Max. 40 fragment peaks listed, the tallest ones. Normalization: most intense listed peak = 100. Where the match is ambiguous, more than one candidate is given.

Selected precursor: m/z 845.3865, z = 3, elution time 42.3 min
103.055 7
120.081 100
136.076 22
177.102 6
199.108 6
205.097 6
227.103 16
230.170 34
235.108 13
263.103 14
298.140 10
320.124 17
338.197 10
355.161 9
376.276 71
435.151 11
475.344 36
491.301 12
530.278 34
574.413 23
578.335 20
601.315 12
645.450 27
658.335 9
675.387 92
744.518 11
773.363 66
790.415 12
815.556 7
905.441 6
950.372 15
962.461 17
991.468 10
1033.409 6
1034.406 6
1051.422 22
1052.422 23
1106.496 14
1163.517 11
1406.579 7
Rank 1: (tmt)-AGGDAGDAFDGFDFGDDPSDK(tmt)
Certainty: 0.99
Alternative assignments: n/a
Modifications: a TMT 6/10/11-plex tag on the N-terminus and a TMT 6/10/11-plex tag on K21; Molecular formula: C104[13C]8H158N24[15N]2O41; Cleavages seen: 14 of 20; Organism: Homo sapiens; Cleavage: one end was not made by the enzyme; Residues whose order the peaks leave open: A1-D4, A8-F9, F12-F14
Marked peaks: {"y1 +K(tmt)": 376.276, "y2 +D": 491.301, "y3 +S": 578.335, "y4 +P": 675.387, "y4++": 338.197, "y5 +D": 790.415, "y6 +D": 905.441, "y7 +G": 962.461, "b4": 530.278, "b5 +A": 601.315, "b6 +G": 658.335, "b7 +D": 773.363, "b9 +AF": 991.468, "b10 +D": 1106.496, "b11 +G": 1163.517, "GF-CO internal": 177.102, "GF internal": 205.097, "FD-CO internal": 235.108, "FD internal": 263.103, "FDG internal": 320.124, "DGFD internal": 435.151, "imm. F": 120.081, "tag ion": 230.170}

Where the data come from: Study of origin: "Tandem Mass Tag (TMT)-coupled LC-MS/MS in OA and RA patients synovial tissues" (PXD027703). Sample from Homo sapiens. The sample: run type: fraction series; material: synovial tissue; mixed groups: rheumatoid arthritis pools and osteoarthritis pools; extract: high pH reversed-phase peptide fraction. The protease used was trypsin. The fragmentation method was HCD, and the measurements were made on Q Exactive.